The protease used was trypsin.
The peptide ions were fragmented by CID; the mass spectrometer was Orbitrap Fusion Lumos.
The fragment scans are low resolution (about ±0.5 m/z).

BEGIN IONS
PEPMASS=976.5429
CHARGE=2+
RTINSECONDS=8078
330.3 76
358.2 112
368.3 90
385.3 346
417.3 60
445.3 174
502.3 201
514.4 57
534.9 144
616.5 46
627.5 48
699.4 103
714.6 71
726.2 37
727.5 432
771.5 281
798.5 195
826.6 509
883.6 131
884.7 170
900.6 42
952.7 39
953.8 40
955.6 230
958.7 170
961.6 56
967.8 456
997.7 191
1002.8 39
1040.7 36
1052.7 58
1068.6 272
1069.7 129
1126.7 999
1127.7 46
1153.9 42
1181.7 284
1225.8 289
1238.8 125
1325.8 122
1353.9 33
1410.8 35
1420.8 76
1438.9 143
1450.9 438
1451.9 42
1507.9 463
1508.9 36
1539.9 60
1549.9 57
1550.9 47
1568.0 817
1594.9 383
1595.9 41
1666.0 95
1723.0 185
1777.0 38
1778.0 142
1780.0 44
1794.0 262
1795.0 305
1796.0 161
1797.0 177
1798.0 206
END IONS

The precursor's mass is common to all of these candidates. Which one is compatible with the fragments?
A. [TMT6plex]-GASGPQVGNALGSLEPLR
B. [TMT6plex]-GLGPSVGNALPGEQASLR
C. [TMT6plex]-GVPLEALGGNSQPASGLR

A fits best. b and y ions matched: 30 for A, 3 for B and 2 for C.

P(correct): 99%
Peak assignments:
ion	m/z
a2	330.3
b2	358.2
y3-NH3	368.3
y3	385.3
a3	417.3
b3	445.3
b4	502.3
y4	514.4
y5	627.5
a6	699.4
y6	714.6
y14^2	726.2
b6	727.5
y7	771.5
a7	798.5
b7	826.6
b8	883.6
y8	884.7
y9	955.6
precursor-H2O^2	967.8
b9	997.7
a10	1040.7
y10-NH3	1052.7
b10	1068.6
y10	1069.7
y11	1126.7
y11 iso1	1127.7
b11	1181.7
y12	1225.8
b12	1238.8
b13	1325.8
y13	1353.9
a14	1410.8
b14-H2O	1420.8
b14	1438.9
y14	1450.9
y14 iso1	1451.9
y15	1507.9
y15 iso1	1508.9
a15	1539.9
b15-H2O	1549.9
b15	1568.0
y16	1594.9
y16 iso1	1595.9
y17	1666.0
b17	1778.0